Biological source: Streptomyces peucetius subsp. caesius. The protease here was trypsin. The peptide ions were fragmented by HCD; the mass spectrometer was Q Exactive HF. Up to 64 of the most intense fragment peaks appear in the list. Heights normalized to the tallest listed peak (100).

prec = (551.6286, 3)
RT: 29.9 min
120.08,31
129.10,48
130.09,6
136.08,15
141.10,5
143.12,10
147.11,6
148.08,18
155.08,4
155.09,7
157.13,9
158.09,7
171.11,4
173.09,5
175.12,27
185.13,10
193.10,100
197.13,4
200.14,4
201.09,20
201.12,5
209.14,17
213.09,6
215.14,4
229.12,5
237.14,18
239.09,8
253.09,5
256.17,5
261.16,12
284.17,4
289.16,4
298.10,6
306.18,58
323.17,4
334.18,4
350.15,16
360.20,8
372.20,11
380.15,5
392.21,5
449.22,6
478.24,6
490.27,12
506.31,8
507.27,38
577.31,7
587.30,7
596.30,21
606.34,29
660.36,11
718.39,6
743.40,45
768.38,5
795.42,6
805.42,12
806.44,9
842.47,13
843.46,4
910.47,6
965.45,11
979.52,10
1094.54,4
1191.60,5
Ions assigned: y_1 175.12, y_3 289.16, y_4 360.20, y_5 507.27, y_6 606.34, y_7 743.40, y_7^2+ 372.20, y_8 842.47, y_9 979.52, y_9^2+ 490.27, y_10 1094.54, y_11 1191.60, y_11^2+ 596.30, y_12^2+ 660.36, b_2 334.18, b_7 910.47, y_1-NH3 158.09, y_11-H2O^2+ 587.30, a_1 193.10, a_2 306.18, HV-CO internal 209.14, PD internal 213.09, HV internal 237.14, DH internal 253.09, PDH internal 350.15, PDHV internal 449.22, KPDH internal 478.24, immonium F 120.08, immonium Y 136.08
Assignment: (+57.02)-YIKPDHVHVFAGGR
Assignment confidence: 70%
Next best: -
Precursor neutral mass: 1651.864 Da